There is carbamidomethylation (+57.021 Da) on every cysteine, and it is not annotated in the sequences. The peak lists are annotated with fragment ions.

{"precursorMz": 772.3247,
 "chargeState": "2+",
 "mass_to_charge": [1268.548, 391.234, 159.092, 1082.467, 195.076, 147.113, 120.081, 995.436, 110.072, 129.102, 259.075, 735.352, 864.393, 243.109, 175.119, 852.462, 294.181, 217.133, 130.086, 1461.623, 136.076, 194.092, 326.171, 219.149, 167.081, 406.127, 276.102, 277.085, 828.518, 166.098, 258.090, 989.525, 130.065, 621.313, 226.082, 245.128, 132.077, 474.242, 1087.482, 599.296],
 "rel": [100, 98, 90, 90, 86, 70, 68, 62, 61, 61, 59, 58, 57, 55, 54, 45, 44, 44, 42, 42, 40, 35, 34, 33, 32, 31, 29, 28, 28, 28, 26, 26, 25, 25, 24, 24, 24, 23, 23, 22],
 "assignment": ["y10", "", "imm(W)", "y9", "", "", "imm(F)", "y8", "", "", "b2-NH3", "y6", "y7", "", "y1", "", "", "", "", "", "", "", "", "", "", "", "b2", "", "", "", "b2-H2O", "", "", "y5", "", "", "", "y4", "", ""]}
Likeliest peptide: QM[Oxidation]WSMENFNANR - 99%
Calculated mass: 1542.6344 Da
Bond coverage: 8 of 11
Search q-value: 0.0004
Observed mass: 1542.635 Da
Residues the ladder does not order: Q1-M2, N9-N11

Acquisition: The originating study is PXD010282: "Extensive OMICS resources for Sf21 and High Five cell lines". Species in the dataset: Spodoptera frugiperda and Trichoplusia ni. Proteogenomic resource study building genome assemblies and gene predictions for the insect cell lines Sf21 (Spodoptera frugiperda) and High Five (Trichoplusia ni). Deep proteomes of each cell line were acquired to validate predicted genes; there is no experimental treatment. The sample: strain: Sf21; material: cells; extract: tryptic peptides, high pH reversed-phase prefractionated; method: MaxQuant Andromeda peak list, HCD FTMS. Protease for the digest: trypsin. The software merged each recognised isotope cluster into one peak at charge 1.